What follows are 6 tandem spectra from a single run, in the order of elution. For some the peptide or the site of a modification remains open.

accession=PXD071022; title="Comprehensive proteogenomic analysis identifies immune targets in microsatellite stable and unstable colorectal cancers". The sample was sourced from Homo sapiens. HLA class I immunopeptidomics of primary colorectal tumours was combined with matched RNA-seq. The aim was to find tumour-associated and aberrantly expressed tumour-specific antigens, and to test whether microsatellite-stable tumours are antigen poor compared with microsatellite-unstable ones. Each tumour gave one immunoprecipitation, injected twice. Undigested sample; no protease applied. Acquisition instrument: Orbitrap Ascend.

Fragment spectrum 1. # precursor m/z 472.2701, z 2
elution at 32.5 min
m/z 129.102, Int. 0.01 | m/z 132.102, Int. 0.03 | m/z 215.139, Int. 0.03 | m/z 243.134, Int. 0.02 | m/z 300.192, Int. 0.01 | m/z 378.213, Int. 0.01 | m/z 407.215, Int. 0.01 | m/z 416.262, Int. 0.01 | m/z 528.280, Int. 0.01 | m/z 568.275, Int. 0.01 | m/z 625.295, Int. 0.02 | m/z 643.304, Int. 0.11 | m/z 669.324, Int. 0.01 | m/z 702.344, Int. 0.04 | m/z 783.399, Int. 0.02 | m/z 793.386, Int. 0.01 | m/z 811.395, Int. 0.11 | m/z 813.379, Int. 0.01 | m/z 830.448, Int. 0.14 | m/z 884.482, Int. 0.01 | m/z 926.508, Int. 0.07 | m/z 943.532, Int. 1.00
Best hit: REIEARGL [fair, 70%]; alternatively LTAQNRQL [speculative, 10%]
Peak assignments for the first candidate:
132.102,y1
416.262,y4
528.280,b4
378.213,b6++
943.532,prec

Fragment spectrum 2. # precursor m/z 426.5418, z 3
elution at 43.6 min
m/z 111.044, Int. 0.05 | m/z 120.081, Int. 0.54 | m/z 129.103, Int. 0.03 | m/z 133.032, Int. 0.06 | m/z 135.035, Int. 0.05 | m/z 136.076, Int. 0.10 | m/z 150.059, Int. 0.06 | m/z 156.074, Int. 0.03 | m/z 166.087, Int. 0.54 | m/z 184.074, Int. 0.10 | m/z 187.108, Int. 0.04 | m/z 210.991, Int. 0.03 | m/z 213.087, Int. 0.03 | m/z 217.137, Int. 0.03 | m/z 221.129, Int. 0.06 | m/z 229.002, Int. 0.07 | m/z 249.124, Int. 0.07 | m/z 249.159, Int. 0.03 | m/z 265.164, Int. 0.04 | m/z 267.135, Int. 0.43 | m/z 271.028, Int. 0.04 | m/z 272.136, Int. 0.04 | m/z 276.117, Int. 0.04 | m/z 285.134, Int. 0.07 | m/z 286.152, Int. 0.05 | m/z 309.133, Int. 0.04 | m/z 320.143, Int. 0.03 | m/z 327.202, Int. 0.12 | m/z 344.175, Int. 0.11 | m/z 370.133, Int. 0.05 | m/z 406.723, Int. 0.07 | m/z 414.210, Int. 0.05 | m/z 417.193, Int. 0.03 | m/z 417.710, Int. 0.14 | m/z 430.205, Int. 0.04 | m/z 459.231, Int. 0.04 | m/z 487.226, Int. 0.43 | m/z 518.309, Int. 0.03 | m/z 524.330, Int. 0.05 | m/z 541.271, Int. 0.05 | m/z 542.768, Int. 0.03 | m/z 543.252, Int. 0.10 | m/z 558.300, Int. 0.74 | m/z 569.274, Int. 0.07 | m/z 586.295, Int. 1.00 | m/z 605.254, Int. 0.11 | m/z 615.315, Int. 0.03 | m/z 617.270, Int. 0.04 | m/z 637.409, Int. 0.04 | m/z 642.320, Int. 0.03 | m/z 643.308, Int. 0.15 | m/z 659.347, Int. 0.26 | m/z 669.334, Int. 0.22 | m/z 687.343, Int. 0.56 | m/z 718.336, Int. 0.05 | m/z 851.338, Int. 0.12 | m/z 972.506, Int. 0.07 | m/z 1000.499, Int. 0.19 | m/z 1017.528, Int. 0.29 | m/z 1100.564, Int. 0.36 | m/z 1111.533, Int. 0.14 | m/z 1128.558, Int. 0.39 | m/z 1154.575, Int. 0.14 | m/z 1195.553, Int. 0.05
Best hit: REQEIRMGQM [good, 90%]
Modifications: none
Protein match: Non-POU domain-containing octamer-binding protein (NONO, Q15233)
Order not fixed by the main ion series: R1-E2, I5-R6, M7-G8
Peak assignments:
150.059,y1
286.152,b2
414.210,b3
543.252,b4
406.723,b6++
1000.499,b8
1128.558,b9
605.254,y5-NH3
718.336,y6-NH3
1111.533,b9-NH3
972.506,a8
1100.564,a9

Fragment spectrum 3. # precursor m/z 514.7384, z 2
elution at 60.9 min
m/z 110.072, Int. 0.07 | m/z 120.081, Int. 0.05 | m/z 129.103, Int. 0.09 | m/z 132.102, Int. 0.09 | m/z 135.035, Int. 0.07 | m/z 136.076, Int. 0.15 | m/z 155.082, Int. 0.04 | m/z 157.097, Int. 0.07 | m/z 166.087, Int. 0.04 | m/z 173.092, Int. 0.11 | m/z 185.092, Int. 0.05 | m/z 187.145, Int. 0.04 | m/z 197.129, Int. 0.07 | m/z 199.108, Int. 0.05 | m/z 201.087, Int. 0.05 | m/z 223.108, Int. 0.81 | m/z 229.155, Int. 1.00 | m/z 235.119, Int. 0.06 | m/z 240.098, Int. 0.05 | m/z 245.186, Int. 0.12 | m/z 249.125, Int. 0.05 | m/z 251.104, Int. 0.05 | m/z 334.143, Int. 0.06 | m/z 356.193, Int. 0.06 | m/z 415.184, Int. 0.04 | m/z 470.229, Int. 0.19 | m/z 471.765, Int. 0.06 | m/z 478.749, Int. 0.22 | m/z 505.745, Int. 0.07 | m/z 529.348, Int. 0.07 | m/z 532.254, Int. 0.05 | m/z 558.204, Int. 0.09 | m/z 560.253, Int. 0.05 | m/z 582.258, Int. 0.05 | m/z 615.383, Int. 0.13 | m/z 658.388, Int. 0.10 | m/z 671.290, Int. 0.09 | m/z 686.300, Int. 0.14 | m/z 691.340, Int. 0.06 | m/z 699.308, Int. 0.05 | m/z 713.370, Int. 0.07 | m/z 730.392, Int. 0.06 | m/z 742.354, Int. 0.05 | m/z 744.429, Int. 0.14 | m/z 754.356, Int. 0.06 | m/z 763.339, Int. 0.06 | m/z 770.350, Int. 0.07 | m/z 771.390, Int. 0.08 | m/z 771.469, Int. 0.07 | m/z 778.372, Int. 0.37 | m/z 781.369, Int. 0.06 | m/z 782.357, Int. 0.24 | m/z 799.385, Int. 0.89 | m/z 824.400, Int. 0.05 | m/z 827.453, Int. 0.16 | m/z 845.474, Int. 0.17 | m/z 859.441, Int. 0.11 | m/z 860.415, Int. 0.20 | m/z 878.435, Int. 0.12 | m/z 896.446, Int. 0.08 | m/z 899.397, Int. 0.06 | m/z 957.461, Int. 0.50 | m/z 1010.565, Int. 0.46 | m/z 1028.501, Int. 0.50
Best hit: none found

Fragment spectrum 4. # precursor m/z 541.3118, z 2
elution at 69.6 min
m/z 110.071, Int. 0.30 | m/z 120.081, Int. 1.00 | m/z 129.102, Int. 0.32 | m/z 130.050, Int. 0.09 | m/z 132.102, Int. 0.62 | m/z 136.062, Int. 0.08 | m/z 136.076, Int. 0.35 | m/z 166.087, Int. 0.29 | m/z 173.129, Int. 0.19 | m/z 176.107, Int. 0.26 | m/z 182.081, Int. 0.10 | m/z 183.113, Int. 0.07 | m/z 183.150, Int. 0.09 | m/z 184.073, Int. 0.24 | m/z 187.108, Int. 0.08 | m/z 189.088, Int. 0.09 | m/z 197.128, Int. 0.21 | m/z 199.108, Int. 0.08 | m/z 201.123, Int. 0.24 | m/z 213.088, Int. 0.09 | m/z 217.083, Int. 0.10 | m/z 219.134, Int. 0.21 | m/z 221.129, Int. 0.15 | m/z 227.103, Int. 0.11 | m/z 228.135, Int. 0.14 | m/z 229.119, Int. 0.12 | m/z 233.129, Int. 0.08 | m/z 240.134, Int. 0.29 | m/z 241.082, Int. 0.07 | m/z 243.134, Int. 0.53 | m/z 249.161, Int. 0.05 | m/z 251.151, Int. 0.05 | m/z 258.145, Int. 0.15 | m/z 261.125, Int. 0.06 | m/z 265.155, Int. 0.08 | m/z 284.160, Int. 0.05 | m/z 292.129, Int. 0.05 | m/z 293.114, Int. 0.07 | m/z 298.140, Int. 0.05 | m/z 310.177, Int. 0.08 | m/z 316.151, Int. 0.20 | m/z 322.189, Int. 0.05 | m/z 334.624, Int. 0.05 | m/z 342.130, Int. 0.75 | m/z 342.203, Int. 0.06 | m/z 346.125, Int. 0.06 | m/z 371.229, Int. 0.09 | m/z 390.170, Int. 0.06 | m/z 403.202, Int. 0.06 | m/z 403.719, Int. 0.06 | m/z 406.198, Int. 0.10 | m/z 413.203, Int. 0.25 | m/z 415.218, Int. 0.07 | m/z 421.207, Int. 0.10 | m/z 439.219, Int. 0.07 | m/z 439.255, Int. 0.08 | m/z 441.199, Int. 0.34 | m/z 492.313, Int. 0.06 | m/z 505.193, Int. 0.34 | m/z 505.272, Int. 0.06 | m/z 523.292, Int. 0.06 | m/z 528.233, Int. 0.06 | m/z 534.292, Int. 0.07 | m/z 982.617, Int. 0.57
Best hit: none found

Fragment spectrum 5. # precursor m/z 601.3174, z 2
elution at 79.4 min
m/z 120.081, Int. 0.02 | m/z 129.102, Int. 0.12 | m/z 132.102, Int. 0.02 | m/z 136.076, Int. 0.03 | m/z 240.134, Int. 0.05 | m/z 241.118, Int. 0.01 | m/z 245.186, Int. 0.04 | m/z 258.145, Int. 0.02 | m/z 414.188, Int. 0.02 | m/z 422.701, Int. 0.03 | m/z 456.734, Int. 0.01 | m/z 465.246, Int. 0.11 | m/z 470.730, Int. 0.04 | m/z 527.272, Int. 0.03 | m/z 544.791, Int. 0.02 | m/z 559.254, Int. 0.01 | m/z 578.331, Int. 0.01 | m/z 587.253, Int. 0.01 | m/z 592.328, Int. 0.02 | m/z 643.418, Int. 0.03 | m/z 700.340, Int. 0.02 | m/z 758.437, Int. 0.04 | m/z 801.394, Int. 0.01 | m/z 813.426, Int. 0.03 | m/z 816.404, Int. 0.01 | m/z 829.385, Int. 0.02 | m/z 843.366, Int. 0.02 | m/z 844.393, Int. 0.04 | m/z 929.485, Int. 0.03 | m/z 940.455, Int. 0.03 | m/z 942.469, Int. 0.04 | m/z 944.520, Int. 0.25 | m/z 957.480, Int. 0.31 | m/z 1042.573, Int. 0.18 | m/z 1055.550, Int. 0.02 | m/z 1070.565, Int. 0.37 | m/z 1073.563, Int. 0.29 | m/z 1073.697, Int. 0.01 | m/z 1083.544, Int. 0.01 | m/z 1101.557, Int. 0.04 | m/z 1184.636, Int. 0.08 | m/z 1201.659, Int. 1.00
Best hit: unassigned
A peptide near this m/z would explain some peaks: KEWDREILL (2+), giving y1 132.102, y2 245.186, b2 258.145, b4 559.254, y5 643.418, y6 758.437, b6 844.393, y7 944.520, b7 957.480, b8 1070.565, y8 1073.563

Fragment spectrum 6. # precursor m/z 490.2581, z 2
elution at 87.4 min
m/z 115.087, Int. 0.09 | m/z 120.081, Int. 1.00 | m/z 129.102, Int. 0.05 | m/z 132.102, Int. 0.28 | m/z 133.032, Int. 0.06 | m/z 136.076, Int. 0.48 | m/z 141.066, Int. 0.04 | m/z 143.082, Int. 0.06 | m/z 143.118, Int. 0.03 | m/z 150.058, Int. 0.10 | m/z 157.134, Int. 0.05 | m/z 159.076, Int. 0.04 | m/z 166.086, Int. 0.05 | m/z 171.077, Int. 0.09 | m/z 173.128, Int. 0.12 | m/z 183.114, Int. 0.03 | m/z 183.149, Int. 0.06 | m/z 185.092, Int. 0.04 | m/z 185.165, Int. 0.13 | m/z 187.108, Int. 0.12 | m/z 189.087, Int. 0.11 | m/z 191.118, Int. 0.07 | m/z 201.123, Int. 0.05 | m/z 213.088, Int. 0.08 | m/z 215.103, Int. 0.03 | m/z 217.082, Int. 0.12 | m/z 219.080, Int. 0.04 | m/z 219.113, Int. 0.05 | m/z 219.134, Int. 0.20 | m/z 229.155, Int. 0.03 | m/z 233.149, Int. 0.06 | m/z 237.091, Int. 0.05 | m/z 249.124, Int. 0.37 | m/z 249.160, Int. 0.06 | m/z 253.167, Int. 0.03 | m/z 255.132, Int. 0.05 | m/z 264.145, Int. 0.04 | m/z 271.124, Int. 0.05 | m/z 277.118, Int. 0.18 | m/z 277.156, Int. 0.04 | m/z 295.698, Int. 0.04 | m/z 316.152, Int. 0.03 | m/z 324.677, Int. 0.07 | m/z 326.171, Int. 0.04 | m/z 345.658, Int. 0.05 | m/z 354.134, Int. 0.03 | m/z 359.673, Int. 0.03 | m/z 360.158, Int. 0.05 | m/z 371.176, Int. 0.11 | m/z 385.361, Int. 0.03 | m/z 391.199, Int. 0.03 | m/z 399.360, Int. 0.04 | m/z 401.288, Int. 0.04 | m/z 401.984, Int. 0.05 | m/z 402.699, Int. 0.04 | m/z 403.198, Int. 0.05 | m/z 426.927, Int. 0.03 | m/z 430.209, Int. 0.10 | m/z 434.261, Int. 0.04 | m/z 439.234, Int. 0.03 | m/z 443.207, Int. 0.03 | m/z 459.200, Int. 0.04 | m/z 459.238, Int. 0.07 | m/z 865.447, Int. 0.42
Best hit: not identified